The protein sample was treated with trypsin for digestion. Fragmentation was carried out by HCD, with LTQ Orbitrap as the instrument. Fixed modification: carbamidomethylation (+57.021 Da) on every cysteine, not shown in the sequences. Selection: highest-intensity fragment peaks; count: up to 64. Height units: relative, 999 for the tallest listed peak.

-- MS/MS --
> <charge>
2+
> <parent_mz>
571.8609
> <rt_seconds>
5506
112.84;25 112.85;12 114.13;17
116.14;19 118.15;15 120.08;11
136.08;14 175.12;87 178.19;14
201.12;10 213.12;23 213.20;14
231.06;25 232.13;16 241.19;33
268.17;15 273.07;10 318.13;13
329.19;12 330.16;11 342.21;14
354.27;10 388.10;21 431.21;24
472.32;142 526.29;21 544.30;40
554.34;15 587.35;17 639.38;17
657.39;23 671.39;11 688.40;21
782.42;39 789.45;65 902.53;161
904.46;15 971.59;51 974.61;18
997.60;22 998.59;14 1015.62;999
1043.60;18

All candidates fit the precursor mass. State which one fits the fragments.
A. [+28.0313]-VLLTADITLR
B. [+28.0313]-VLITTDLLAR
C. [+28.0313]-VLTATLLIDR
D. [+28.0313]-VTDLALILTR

B.

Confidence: 90%
Assigned peaks: 175.12 y1 | 213.20 a2 | 241.19 b2 | 318.13 TTD internal | 342.21 y3-17 | 354.27 b3 | 431.21 ITTD internal | 472.32 y4 | 587.35 y5 | 688.40 y6 | 789.45 y7 | 902.53 y8 | 997.60 y9-18 | 998.59 y9-17 | 1015.62 y9